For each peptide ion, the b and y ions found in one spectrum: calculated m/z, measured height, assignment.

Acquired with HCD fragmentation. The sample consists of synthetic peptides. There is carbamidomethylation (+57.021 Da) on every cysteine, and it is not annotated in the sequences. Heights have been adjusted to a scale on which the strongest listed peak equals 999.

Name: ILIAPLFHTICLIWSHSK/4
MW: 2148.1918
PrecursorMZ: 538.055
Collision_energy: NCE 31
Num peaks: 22
227.175 689 b2
234.145 80 y2
322.661 80 y5++
340.259 30 b3
371.204 110 y3
411.297 30 b4
458.236 210 y4
580.308 839 y14+++
603.987 150 y15+++
640.365 40 b11++
644.315 719 y5
691.356 180 y11++
757.399 270 y6
764.890 190 y12++
821.432 180 y13++
869.958 999 y14++
905.477 529 y15++
1030.514 150 y8
1143.598 50 y9
1244.646 100 y10
1279.723 40 b11
1381.704 30 y11

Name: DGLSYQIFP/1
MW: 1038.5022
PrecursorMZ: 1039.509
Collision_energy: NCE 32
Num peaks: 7
116.071 250 y1
263.139 320 y2
286.140 420 b3
373.172 639 b4
536.235 380 b5
664.294 999 b6
777.378 559 b7

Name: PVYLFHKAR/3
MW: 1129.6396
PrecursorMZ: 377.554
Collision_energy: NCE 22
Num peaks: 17
175.119 30 y1
197.128 130 b2
246.156 60 y2
256.159 90 y4++
329.693 90 y5++
360.192 40 b3
374.251 170 y3
379.205 40 b6++
386.235 130 y6++
443.253 10 b7++
467.767 999 y7++
473.276 40 b4
511.310 110 y4
517.301 589 y8++
620.344 20 b5
658.378 130 y5
771.462 60 y6

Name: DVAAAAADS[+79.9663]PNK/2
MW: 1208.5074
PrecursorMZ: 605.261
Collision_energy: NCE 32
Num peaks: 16
147.113 90 y1
215.103 999 b2
261.156 40 y2
286.140 919 b3
357.177 410 b4
358.208 300 y3
427.176 60 y8++
428.214 190 b5
499.251 60 b6
525.207 140 y4
640.234 110 y5
711.271 390 y6
782.308 639 y7
853.345 719 y8
924.382 539 y9
995.419 619 y10

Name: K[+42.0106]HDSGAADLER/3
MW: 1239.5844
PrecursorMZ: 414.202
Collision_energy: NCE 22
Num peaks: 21
175.119 70 y1
209.126 40 y3++
266.640 110 y4++
284.130 40 b5++
302.158 230 y5++
304.162 280 y2
308.172 50 b2
319.648 190 b6++
337.677 20 y6++
355.167 110 b7++
412.680 110 b8++
417.246 529 y3
423.199 20 b3
510.231 30 b4
532.273 969 y4
567.252 370 b5
603.310 460 y5
638.289 999 b6
674.347 30 y6
709.326 170 b7
824.353 140 b8

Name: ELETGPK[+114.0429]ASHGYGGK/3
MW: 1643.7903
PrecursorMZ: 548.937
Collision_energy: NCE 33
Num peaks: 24
147.113 60 y1
204.134 60 y2
243.134 160 b2
261.156 160 y3
309.653 40 y6++
353.169 50 y7++
372.177 30 b3
388.688 80 y8++
424.219 100 y4
481.241 260 y5
509.757 80 y9++
558.283 949 y10++
586.794 999 y11++
618.299 130 y6
627.298 20 b6
637.318 659 y12++
692.828 320 b12++
701.839 220 y13++
705.331 190 y7
758.381 40 y14++
776.369 260 y8
1018.506 50 y9
1115.559 30 y10
1172.581 20 y11

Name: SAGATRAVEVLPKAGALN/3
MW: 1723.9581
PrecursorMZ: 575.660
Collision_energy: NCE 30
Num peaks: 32
133.061 500 y1
159.076 240 b2
216.098 70 b3
246.145 60 y2
287.135 20 b4
308.164 20 b7++
335.698 160 y7++
357.698 20 b8++
392.240 20 y8++
422.220 160 b9++
445.241 40 y5
471.754 70 b10++
544.284 20 b6
573.336 40 y6
576.822 20 b12++
615.321 40 b7
669.399 20 y13++
670.388 999 y7
704.899 20 b15++
714.389 80 b8
719.922 70 y14++
740.418 20 b16++
755.441 30 y15++
783.472 130 y8
783.952 539 y16++
796.960 10 b17++
819.470 40 y17++
843.432 440 b9
882.541 40 y9
942.500 460 b10
1011.583 30 y10
1055.584 330 b11

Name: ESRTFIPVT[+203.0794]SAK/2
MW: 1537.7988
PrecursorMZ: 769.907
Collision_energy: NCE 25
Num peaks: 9
147.113 110 y1
218.150 170 y2
305.182 90 y3
465.756 60 b8++
609.309 80 y4
705.385 679 y11++
734.383 999 b6
805.430 330 y6
930.504 230 b8

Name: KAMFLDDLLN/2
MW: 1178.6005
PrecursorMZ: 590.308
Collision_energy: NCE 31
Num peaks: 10
133.061 999 y1
246.145 200 y2
331.180 60 b3
411.197 20 b7++
478.248 60 b4
591.332 110 b5
706.359 60 b6
821.386 330 b7
934.470 649 b8
1047.554 310 b9

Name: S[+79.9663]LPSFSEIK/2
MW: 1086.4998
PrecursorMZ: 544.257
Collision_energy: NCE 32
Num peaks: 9
147.113 60 y1
260.197 120 y2
281.090 20 b2
389.239 10 y3
404.216 999 y7++
476.271 50 y4
623.340 100 y5
710.372 270 y6
807.425 609 y7

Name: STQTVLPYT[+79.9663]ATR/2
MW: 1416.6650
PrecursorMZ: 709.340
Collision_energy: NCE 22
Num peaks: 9
317.146 50 b3
418.193 140 b4
517.262 270 b5
615.300 190 y10++
630.346 240 b6
788.334 949 y6
901.418 999 y7
1000.486 140 y8
1101.534 140 y9